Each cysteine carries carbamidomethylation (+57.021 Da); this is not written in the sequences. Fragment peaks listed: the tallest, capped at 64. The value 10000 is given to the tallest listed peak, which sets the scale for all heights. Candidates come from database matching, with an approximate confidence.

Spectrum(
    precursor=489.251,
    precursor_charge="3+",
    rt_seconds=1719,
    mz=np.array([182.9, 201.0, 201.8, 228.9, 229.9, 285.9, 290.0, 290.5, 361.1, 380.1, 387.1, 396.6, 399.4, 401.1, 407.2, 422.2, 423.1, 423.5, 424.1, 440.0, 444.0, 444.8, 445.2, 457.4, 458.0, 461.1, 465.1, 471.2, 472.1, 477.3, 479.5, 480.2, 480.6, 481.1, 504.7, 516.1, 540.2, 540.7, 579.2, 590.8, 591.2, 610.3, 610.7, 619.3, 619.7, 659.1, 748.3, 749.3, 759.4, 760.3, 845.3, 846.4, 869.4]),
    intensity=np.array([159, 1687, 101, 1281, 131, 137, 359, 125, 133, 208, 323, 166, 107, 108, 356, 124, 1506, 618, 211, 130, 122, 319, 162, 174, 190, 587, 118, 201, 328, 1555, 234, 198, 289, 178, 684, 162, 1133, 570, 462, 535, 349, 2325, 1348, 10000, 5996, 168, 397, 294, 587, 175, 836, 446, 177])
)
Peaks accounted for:
- a(2), 201.0
- b(2), 228.9
- b(4), 387.1
- y(9)(2+), 461.1
- y(10)(2+), 504.7
- y(11)(2+), 540.2
- y(5), 579.2
- y(12)(2+), 590.8
- y(13)-18(2+), 610.3
- y(13)(2+), 619.3
Proposed peptide: DLGTASEAAAPAHVR (prob. 99%)
Chemical formula: C61H100N20O22; Theoretical neutral mass: 1464.7321 Da; Share of listed intensity explained: 48%; Protein: Small ribosomal subunit protein uS9 (rpsI, A0A179BA07); Residues: 9-23

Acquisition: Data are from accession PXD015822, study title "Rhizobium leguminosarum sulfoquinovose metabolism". The material is from Rhizobium cf. leguminosarum. Peptides were generated by digestion with trypsin. The instrument in this experiment was LTQ Orbitrap Elite; ions were fragmented by CID. Fragment masses are of low resolution, good to about 0.5 m/z.